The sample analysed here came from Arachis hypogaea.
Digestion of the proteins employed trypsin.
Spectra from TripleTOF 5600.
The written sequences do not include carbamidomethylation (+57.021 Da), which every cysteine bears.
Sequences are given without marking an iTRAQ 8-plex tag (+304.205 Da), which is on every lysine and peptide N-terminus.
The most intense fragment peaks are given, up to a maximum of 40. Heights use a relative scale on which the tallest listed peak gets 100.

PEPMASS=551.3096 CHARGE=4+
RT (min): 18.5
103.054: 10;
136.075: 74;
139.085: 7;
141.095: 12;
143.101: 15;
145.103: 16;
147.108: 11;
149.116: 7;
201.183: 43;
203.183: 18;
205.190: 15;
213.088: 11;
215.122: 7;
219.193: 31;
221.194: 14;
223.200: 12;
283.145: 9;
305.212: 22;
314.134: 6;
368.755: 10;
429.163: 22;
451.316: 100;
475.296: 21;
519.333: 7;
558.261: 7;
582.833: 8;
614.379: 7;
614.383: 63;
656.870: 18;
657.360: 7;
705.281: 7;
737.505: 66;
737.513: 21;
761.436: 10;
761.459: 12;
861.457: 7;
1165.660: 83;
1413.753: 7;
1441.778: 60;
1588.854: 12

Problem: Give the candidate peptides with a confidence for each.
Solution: KPDTDFEFYK (very strong)

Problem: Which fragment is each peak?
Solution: 451.316: y1 +K, 614.383: y2 +Y, 761.459: y3 +F, 737.513: b1 +K, 475.296: b3 2+ +PD, 1165.660: b5 +TD, 656.870: b6 2+ +F, 1441.778: b7 +E, 1588.854: b8 +F, 213.088: internal PD, 314.134: internal PDT, 429.163: internal PDTD, 136.075: imm Y, 305.212: cleaved tag

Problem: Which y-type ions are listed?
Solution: y1, y2 and y3.

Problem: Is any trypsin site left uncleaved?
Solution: None were missed.